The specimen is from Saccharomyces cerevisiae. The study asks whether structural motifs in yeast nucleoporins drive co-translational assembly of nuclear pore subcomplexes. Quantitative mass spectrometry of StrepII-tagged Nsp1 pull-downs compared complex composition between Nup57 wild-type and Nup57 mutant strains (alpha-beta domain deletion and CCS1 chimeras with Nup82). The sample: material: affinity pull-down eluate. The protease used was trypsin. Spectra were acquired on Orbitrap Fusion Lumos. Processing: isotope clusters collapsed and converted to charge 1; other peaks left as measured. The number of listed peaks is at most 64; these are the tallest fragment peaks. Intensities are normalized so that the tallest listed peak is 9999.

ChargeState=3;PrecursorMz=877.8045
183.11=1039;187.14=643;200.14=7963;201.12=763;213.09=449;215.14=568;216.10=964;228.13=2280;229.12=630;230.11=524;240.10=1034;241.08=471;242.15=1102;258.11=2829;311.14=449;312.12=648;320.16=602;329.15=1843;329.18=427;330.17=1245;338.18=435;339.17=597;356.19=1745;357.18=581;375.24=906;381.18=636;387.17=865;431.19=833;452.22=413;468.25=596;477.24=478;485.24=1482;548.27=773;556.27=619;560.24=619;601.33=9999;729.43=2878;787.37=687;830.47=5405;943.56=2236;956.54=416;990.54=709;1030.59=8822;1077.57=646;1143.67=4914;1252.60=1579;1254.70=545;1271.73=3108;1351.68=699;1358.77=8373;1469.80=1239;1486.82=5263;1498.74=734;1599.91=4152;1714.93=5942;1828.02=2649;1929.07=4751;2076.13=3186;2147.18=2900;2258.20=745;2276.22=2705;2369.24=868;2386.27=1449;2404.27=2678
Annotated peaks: y3 375.24 | y5 601.33 | y6 729.43 | y7 830.47 | y8 943.56 | y9 1030.59 | y10 1143.67 | y11 1271.73 | y12 1358.77 | y13 1486.82 | y14 1599.91 | y15 1714.93 | y16 1828.02 | y17 1929.07 | y18 2076.13 | y19 2147.18 | y20 2276.22 | y21 2404.27 | b2 228.13 | b3 356.19 | b4 485.24 | b5 556.27 | y11-NH3 1254.70 | y13-NH3 1469.80 | y20-H2O 2258.20 | y21-H2O 2386.27 | b3-H2O 338.18 | b3-NH3 339.17 | b7-NH3 787.37 | a2 200.14 | internal LS-H2O 183.11 | internal TL-CO 187.14 | internal LS 201.12 | internal TL 215.14 | internal QS 216.10 | internal LD 229.12 | internal QE-CO 230.11 | internal QE-H2O 240.10 | internal IQ 242.15 | internal QE 258.11 | internal QEA-H2O 311.14 | internal AFT 320.16 | internal QEA 329.15 | internal LQS 329.18 | internal TLD 330.17 | internal DLQ 357.18 | internal FTLD 477.24
Peptide call: NIQEAFTLDLQSQLSITKPELSR
Confidence in the match: 0.99
Modified residues: none
Elemental formula: C115H191N31O39
Monoisotopic mass: 2630.3915 Da
Precursor mass error: +0.0 ppm
Bonds covered: 18 of 22
Protein match: Protein SCP160 (SCP160, P06105)
Taxon: Saccharomyces cerevisiae
Order not fixed by the main ion series: N1-I2, P19-E20, L21-R23